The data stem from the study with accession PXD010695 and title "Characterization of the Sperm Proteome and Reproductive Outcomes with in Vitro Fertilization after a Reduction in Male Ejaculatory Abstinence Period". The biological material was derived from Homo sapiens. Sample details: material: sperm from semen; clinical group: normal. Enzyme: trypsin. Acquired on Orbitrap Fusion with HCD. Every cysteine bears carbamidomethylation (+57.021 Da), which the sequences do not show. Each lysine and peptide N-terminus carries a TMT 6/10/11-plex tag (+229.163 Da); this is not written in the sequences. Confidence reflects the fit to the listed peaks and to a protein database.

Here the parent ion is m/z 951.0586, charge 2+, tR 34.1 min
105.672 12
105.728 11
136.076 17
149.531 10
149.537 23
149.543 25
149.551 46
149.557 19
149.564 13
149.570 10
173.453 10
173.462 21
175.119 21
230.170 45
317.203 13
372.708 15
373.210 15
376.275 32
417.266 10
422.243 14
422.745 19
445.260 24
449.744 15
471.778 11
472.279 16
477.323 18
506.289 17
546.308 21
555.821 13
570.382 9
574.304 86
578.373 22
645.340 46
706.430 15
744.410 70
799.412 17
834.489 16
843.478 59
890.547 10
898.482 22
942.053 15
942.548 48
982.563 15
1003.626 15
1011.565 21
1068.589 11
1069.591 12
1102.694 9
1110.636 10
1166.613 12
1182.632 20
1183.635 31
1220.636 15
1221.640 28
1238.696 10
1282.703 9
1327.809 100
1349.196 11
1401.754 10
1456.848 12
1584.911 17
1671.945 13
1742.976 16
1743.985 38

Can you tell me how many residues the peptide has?
It has 15 residues.

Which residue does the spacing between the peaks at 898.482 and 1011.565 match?
The residue mass of leucine or isoleucine (L/I) is 113.084, which matches the gap of 113.083.

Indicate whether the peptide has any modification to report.
Modifications to report: none.

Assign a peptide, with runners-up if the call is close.
SGAEPQVLVQYLVLR (prob. 99%)

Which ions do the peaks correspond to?
136.076 → imm Y
175.119 → y1
230.170 → intact tag
317.203 → b1
417.266 → a3
445.260 → b3
546.308 → a4
574.304 → b4
799.412 → b6
890.547 → y7
898.482 → b7
942.053 → parent-H2O++
942.548 → parent-NH3++
1003.626 → y8
1011.565 → b8
1102.694 → y9
1110.636 → b9
1238.696 → b10
1327.809 → y11
1401.754 → b11
1456.848 → y12
1584.911 → y14

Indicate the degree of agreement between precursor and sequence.
m/z calculated: 951.0565. Resulting error: +2.2 ppm.